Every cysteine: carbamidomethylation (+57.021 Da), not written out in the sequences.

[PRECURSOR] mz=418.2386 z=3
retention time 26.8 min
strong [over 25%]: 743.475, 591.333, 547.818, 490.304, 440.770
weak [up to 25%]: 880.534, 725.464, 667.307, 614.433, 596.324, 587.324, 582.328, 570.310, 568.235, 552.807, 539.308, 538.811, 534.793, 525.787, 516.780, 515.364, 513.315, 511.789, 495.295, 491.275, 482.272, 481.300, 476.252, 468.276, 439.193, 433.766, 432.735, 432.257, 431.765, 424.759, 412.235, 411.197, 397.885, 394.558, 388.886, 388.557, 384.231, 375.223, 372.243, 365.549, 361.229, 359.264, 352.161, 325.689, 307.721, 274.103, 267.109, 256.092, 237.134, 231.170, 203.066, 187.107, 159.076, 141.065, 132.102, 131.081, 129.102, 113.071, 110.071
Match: ASDVHEVRKVL
Estimated confidence: near certain, 99%
Could also be: none
Elemental formula: C54H93N17O17
Calculated mass: 1251.6935 Da
Precursor mass error: +0.3 ppm
Matched intensity: 79%
Bonds covered: 10 of 10
Protein match: Pyruvate kinase PKM (PKM, P14618)
Residues: 248-258
Species: Homo sapiens
Precursor neutral mass: 1251.694 Da
Peaks accounted for: 132.102 is y1 +L; 231.170 is y2 +V; 359.264 is y3 +K; 515.364 is y4 +R; 614.433 is y5 +V; 307.721 is y5²⁺; 743.475 is y6 +E; 372.243 is y6²⁺; 880.534 is y7 +H; 440.770 is y7²⁺; 490.304 is y8²⁺ +V; 547.818 is y9²⁺ +D; 365.549 is y9³⁺; 591.333 is y10²⁺ +S; 394.558 is y10³⁺; 159.076 is b2 +AS; 274.103 is b3 +D; 725.464 is y6-H2O; 431.765 is y7-H2O²⁺; 432.257 is y7-NH3²⁺; 481.300 is y8-H2O²⁺; 538.811 is y9-H2O²⁺; 539.308 is y9-NH3²⁺; 582.328 is y10-H2O²⁺; 141.065 is b2-H2O; 256.092 is b3-H2O; 131.081 is a2; 412.235 is parent-H2O³⁺; 203.066 is internal-SD; 237.134 is internal-VH; 267.109 is internal-HE; 352.161 is internal-DVH; 439.193 is internal-SDVH; 513.315 is internal-EVRK; 110.071 is Imm-H

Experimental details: The sample was sourced from Homo sapiens. Note that fragmentation was by HCD.